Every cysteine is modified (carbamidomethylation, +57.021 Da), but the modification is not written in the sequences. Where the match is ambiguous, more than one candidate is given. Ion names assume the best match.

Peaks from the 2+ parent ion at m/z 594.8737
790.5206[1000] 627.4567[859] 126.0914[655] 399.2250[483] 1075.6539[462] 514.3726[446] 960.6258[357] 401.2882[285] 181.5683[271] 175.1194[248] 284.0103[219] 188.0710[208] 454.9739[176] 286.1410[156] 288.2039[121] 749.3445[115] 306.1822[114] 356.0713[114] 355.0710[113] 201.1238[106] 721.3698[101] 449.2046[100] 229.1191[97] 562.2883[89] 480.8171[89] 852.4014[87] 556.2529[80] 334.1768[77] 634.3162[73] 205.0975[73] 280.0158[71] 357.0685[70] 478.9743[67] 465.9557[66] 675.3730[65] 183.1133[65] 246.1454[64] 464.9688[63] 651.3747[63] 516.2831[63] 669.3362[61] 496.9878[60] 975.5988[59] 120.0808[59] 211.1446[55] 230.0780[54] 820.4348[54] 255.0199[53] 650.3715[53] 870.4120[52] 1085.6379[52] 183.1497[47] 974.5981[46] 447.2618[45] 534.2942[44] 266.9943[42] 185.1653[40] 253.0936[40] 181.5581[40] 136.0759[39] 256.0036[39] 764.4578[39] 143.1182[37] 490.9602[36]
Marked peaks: y1 at 175.1194; y2 at 288.2039; y3 at 401.2882; y4 at 514.3726; y5 at 627.4567; y6 at 790.5206; y7 at 960.6258; y7++ at 480.8171; y8 at 1075.6539; b2 at 229.1191; b3 at 399.2250; b4 at 562.2883; b5 at 675.3730; a2 at 201.1238; a4 at 534.2942; int DK(+42.01) at 286.1410; int K(+42.01)Y-CO at 306.1822; int K(+42.01)Y at 334.1768; int K(+42.01)YL at 447.2618; int DK(+42.01)Y at 449.2046; imm(K(ac)-NH3) at 126.0914; imm(Y) at 136.0759; imm(K(ac)) at 143.1182
Leading candidate: LDK(+42.01)YLLLIR - almost certain, 99%
Mods: acetylation on K3
Monoisotopic mass: 1187.7278 Da
Error: +4.2 ppm
Cleavages seen: 8 of 8
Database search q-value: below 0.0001
From protein: Ribosomal RNA-processing protein 1 (RRP1, P35178)
Protein positions: 118-126
Organism: Saccharomyces cerevisiae
Precursor neutral mass: 1187.733 Da
Order not fixed by the main ion series: none

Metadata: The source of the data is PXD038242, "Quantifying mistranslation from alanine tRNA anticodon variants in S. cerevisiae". Organism(s): Saccharomyces cerevisiae. For digestion, trypsin was used. Run on Orbitrap Eclipse, fragmented with HCD.